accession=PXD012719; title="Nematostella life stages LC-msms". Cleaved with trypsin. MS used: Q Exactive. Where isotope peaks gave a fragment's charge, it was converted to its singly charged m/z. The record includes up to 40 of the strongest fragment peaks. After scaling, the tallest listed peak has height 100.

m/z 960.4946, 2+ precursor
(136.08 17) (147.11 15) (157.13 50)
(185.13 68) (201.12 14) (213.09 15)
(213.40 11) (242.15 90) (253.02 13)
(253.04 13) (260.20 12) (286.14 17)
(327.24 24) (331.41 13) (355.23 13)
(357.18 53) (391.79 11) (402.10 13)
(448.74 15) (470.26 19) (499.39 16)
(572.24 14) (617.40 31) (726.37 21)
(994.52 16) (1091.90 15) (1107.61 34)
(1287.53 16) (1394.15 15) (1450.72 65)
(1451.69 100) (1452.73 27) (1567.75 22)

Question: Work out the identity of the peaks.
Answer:
  147.11 y1+
  157.13 a2+
  185.13 b2+
  213.09 int(DP)
  242.15 b3+
  260.20 y2+
  286.14 int(GLD)
  327.24 a4+
  355.23 b4+
  357.18 int(AGLD)
  470.26 b5+
  617.40 y5+
  994.52 y8+
  1107.61 y9+
  1450.72 y12+

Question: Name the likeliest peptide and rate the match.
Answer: LAGLDPDMLDDFPFLLK
Estimated confidence: confident

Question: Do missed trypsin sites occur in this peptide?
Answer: None.

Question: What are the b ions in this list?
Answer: b2, b3, b4 and b5.